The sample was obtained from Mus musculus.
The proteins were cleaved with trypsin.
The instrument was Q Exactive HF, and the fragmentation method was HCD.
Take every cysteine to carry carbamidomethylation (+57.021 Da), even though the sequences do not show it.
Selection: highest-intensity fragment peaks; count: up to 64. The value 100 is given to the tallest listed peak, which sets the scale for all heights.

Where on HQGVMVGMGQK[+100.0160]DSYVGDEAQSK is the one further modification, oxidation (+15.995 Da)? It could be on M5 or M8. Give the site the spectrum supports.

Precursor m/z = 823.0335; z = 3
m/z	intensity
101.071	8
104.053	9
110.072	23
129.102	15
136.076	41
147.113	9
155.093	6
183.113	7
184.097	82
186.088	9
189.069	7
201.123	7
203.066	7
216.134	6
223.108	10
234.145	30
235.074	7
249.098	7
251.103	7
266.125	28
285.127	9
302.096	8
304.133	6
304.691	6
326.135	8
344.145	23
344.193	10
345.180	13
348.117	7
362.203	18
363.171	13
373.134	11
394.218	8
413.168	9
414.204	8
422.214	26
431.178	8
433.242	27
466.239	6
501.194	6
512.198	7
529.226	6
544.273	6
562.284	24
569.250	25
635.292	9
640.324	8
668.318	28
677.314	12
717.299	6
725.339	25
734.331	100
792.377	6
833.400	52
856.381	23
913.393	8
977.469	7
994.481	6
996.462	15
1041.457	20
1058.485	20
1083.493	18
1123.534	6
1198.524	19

Judged by b5 at 569.250, b6 at 668.318 and b7 at 725.339, the fit is to M5 and not to M8. The site is M5, and the peptide is written HQGVM[+15.9949]VGMGQK[+100.0160]DSYVGDEAQSK.

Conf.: 99%
Peak annotations: 147.113 y1; 234.145 y2; 362.203 y3; 433.242 y4; 562.284 y5; 677.314 y6; 734.331 y7; 833.400 y8; 996.462 y9; 1083.493 y10; 1198.524 y11; 266.125 b2; 422.214 b4; 569.250 b5; 285.127 b5^2+; 668.318 b6; 725.339 b7; 363.171 b7^2+; 856.381 b8; 913.393 b9; 1041.457 b10; 635.292 b11^2+; 129.102 y1-18; 216.134 y2-18; 344.193 y3-18; 345.180 y3-17; 544.273 y5-18; 717.299 y7-17; 249.098 b2-17; 792.377 b8-64; 394.218 a4; 640.324 a6; 186.088 QG internal; 189.069 GM internal; 203.066 DS internal; 223.108 SY-28 internal; 251.103 SY internal; 302.096 GDE internal; 304.133 GVM[+15.9949] internal; 344.145 K[+100.0160]D internal; 373.134 GDEA internal; 413.168 K[+100.0160]DS-18 internal; 431.178 K[+100.0160]DS internal; 529.226 GQK[+100.0160]D internal; 101.071 immonium Q; 104.053 immonium M; 110.072 immonium H; 136.076 immonium Y